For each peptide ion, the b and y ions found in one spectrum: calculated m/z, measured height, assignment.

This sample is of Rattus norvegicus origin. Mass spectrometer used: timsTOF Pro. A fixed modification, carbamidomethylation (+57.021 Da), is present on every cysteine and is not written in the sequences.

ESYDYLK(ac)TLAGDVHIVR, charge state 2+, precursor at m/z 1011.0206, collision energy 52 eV
866.484/100 [y8]
1080.616/69 [y10]
524.330/49 [y4]
274.187/42 [y2]
795.447/41 [y7]
623.399/39 [y5]
979.568/38 [y9]
495.172/36 [b4]
738.426/33 [y6]
771.320/30 [b6]
1250.722/29 [y11]
1226.594/27 [b10]
1042.473/18 [b8]
387.271/17 [y3]
1363.806/14 [y12]
941.425/13 [b7]
658.235/13 [b5]

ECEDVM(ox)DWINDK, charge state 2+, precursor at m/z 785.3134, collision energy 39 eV
376.183/100 [y3]
489.267/62 [y4]
1036.477/46 [y8]
790.373/39 [y6]
937.408/29 [y7]
290.081/25 [b2]
633.218/24 [b5]

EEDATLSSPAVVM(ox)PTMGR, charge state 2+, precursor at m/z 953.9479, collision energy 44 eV
1074.543/100 [y10]
833.352/59 [b8]
363.181/54 [y3]
1161.575/47 [y11]
374.119/45 [b3]
746.320/41 [b7]
445.157/39 [b4]
906.454/39 [y8]
659.288/39 [b6]
561.281/36 [y5]
546.204/35 [b5]
708.317/35 [y6]
807.385/27 [y7]
1248.608/27 [y12]
1100.511/13 [b11]

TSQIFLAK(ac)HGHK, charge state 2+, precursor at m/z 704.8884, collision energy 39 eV
478.252/100 [y4]
284.172/79 [y2]
832.479/54 [y7]
979.547/52 [y8]
690.382/50 [b6]
341.193/46 [y3]
317.146/45 [b3]
719.395/45 [y6]
577.298/44 [b5]
648.358/37 [y5]
1220.690/32 [y10]
1092.631/28 [y9]
931.525/23 [b8]
430.230/18 [b4]
761.419/15 [b7]

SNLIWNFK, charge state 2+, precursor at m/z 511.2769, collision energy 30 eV
408.224/100 [y3]
202.082/74 [b2]
820.472/65 [y6]
315.166/54 [b3]
614.330/49 [b5]
428.250/39 [b4]
707.388/38 [y5]
594.303/37 [y4]
294.181/31 [y2]

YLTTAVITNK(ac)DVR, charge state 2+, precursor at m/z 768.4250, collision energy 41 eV
389.214/100 [y3]
774.410/80 [y6]
550.287/76 [b5]
649.356/76 [b6]
1158.648/75 [y10]
1057.600/73 [y9]
887.495/72 [y7]
277.155/71 [b2]
986.563/67 [y8]
559.320/54 [y4]
1259.695/27 [y11]
378.202/11 [b3]
673.363/11 [y5]

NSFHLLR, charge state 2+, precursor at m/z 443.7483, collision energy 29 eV
401.287/100 [y3]
288.203/93 [y2]
685.414/60 [y5]
538.346/58 [y4]
599.294/52 [b5]
772.446/39 [y6]

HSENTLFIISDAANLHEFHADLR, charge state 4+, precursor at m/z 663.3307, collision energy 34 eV
341.661/100 [b6++]
569.231/99 [b5]
798.382/99 [y14++]
415.196/96 [b7++]
528.280/91 [b9++]
468.184/78 [b4]
854.924/74 [y15++]
474.267/70 [y4]
754.866/70 [y13++]
682.315/67 [b6]
911.466/66 [y16++]
829.384/63 [b7]
626.315/62 [y10++]
985.000/40 [y17++]
288.203/37 [y2]
1024.496/34 [y8]
942.468/30 [b8]
611.326/29 [y5]
1055.552/23 [b9]
887.437/23 [y7]
758.394/21 [y6]

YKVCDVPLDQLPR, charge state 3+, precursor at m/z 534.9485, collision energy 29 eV
391.234/100 [b3]
383.184/92 [b6++]
741.425/90 [y6]
333.649/78 [b5++]
431.710/78 [b7++]
513.314/62 [y4]
765.360/58 [b6]
314.674/57 [y5++]
419.743/56 [y7++]
628.341/53 [y5]
272.172/51 [y2]
385.256/51 [y3]
666.292/51 [b5]
838.478/49 [y7]
720.387/43 [y12++]
1090.524/40 [b9]
551.265/28 [b4]

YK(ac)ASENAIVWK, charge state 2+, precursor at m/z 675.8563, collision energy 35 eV
432.261/100 [y3]
334.176/97 [b2]
1017.536/69 [y9]
859.467/59 [y7]
1018.520/54 [b9]
333.192/50 [y2]
730.425/50 [y6]
492.245/45 [b4]
919.452/42 [b8]
946.499/41 [y8]
545.345/40 [y4]
405.213/37 [b3]
616.382/37 [y5]
806.368/34 [b7]
1187.642/26 [y10]

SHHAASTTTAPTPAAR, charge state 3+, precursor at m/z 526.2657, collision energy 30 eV
612.346/100 [y6]
414.246/34 [y4]
362.157/30 [b3]
591.263/21 [b6]
433.194/19 [b4]
483.225/19 [b10++]
885.479/18 [y9]
683.383/16 [y7]
666.321/15 [b14++]
784.431/14 [y8]
515.294/13 [y5]
447.707/10 [b9++]
504.231/10 [b5]
894.406/9 [b9]
965.444/9 [b10]
793.359/9 [b8]
692.311/5 [b7]